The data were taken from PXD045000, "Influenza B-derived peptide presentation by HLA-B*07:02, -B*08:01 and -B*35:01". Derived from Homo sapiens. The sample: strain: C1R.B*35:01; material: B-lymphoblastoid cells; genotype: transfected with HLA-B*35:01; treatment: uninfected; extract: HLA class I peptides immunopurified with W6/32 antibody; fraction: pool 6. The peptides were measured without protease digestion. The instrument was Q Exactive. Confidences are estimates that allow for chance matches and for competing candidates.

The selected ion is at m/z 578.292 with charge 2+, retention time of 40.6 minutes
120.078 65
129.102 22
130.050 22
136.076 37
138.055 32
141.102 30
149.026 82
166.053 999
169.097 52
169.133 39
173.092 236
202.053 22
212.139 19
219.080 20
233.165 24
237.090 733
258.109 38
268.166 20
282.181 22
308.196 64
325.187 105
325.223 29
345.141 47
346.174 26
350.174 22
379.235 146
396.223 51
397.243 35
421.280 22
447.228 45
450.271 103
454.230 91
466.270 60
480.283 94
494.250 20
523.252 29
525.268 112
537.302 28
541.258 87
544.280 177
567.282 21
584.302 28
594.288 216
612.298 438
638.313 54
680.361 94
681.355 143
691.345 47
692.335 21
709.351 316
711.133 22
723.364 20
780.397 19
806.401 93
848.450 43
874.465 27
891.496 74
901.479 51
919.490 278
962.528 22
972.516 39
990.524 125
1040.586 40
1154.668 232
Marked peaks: 141.102 is a2; 166.053 is y1; 169.097 is b2; 173.092 is y2-CH4SO; 219.080 is y2-H2O; 237.090 is y2; 258.109 is int. QE; 268.166 is b3; 282.181 is int. PLA; 308.196 is int. PPL; 325.187 is int. PVQ; 345.141 is int. QES; 350.174 is y3; 379.235 is int. PPLA; 396.223 is b4; 447.228 is y4; 454.230 is int. PVQE; 480.283 is y5-CH4SO; 525.268 is b5; 541.258 is int. PVQES; 544.280 is y5; 584.302 is a6; 594.288 is b6-H2O; 612.298 is b6; 638.313 is int. PVQESP; 681.355 is a7; 691.345 is b7-H2O; 709.351 is b7; 806.401 is b8; 891.496 is a9; 901.479 is b9-H2O; 919.490 is b9; 962.528 is a10; 972.516 is b10-H2O; 990.524 is b10
Candidates:
1. APVQESPPLAM(+15.99), probability 98%
Theoretical neutral mass: 1154.5642 Da
Intensity explained: 80%
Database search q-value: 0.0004
Observed mass: 1154.569 Da